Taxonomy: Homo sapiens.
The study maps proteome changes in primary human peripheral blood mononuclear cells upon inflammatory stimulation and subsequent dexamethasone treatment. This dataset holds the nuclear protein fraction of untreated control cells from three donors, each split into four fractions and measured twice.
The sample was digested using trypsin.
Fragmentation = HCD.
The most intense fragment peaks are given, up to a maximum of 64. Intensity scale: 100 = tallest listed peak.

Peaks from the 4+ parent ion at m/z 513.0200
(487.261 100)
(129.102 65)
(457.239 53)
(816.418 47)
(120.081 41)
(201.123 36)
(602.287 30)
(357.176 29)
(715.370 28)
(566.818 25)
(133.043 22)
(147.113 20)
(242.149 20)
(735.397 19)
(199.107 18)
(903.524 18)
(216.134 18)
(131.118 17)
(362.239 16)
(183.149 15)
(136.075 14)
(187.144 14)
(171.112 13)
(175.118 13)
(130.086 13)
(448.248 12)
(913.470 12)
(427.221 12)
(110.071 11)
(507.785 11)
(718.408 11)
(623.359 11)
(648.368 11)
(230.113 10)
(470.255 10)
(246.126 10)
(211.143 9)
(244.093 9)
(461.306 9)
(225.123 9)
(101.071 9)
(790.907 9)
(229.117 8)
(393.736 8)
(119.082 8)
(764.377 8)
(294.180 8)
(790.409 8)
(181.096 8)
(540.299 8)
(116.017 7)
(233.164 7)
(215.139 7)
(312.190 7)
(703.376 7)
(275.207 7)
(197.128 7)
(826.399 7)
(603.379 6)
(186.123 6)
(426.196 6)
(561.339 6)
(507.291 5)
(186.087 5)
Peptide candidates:
1. LQDLSSC[+57.0215]ITQGKDAAVSKK (0.99)
Mods: carbamidomethylation on C7 | Organism: Homo sapiens | Order not shown by the fragments: L1-Q2, T9-Q10, G11-K12
Assignments:
mz,ion
129.102,y1-H2O
357.176,b3
566.818,y11²⁺
133.043,immonium C(cam)
147.113,y1
242.149,b2
903.524,y9
362.239,y3
130.086,y1-NH3
507.785,y10-NH3²⁺
718.408,y7
623.359,y12²⁺
470.255,b4
461.306,y4
225.123,b2-NH3
101.071,immonium Q
790.907,y15²⁺ isotope
790.409,y15²⁺
703.376,y13²⁺
275.207,y2
603.379,y6
507.291,y10-H2O²⁺